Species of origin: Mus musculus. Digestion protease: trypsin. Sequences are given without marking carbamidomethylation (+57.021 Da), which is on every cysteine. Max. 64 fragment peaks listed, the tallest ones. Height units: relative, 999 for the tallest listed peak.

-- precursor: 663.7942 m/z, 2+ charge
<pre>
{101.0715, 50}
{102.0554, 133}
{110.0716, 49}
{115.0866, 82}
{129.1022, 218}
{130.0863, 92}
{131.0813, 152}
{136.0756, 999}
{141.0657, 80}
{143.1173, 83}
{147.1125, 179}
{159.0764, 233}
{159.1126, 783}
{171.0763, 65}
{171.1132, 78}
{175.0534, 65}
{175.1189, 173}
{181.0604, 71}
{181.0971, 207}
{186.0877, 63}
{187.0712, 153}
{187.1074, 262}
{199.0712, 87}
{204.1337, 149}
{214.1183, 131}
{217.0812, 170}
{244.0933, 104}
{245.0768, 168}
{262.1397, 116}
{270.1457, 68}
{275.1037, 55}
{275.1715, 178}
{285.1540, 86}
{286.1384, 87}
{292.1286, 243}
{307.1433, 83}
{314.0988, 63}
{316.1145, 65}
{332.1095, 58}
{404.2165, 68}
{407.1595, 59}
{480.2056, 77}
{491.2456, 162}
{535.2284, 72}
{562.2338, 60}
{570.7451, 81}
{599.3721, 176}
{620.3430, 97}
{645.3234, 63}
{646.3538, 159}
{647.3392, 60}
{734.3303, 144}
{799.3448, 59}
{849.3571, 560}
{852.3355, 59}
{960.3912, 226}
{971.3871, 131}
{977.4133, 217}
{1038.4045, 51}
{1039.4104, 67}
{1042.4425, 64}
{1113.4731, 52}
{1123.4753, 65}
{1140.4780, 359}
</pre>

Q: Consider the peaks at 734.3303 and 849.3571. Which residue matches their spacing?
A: Between the peaks lies a gap of 115.0268, matching aspartate (D), for which the residue mass is 115.0269.

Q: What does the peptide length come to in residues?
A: A total of 12 residues.

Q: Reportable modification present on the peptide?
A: No.

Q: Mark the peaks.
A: 147.1125 y1; 204.1337 y2; 275.1715 y3; 404.2165 y4; 491.2456 y5; 734.3303 y7; 849.3571 y8; 977.4133 y9; 1140.4780 y10; 570.7451 y10^2+; 187.1074 b2; 129.1022 y1-H2O; 130.0863 y1-NH3; 960.3912 y9-NH3; 480.2056 y9-H2O^2+; 562.2338 y10-NH3^2+; 159.1126 a2; 199.0712 internal-ES-H2O; 217.0812 internal-ES; 244.0933 internal-QD; 292.1286 internal-YQ; 101.0715 imm(Q); 102.0554 imm(E); 136.0756 imm(Y)

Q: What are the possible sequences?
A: SVYQDNESEAGK
Confidence: 0.99
Other possibilities: none close

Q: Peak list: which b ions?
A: b2.

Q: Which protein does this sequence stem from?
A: Adhesion G protein-coupled receptor L2 (Adgrl2, Q8JZZ7), residues 330 to 341.

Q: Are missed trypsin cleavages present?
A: No site was missed.

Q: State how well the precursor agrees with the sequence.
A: Error in ppm: +0.2 (calculated m/z 663.7940).